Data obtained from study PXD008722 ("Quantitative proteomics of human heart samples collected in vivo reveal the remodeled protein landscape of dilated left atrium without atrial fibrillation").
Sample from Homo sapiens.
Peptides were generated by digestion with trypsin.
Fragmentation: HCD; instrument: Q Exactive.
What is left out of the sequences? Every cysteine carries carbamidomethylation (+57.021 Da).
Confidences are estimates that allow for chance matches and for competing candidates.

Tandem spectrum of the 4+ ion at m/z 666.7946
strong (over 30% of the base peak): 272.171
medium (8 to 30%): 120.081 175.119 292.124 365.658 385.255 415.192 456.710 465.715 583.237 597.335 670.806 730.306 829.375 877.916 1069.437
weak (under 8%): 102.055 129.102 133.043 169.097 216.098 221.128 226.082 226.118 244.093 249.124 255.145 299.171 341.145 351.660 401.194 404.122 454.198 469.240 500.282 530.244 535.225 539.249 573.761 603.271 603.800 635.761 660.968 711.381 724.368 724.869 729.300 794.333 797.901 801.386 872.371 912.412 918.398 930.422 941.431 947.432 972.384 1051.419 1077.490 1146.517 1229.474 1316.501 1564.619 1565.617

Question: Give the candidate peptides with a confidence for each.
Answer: RCHEFVTFSCPGADKGPDTDDPR
Estimated probability: 99%
Alternative assignments: -

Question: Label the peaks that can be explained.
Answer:
- 102.055: imm(E)
- 120.081: imm(F)
- 133.043: imm(C(cam))
- 175.119: y1
- 221.128: int(TF-CO)
- 226.118: int(PGA)
- 244.093: int(GAD)
- 249.124: int(TF)
- 255.145: y2-NH3
- 272.171: y2
- 292.124: b4 2+
- 341.145: int(PGAD)
- 365.658: b5 2+
- 415.192: b6 2+
- 454.198: b3
- 456.710: b7-H2O 2+
- 465.715: b7 2+
- 469.240: int(PGADK)
- 530.244: b8-H2O 2+
- 539.249: b8 2+
- 573.761: b9-H2O 2+
- 583.237: b4
- 603.271: y5
- 670.806: y13 2+
- 730.306: b5
- 794.333: y15 2+
- 801.386: a6
- 829.375: b6
- 872.371: y8
- 912.412: b7-H2O
- 918.398: y17 2+
- 930.422: b7
- 1077.490: b8
- 1146.517: b9-H2O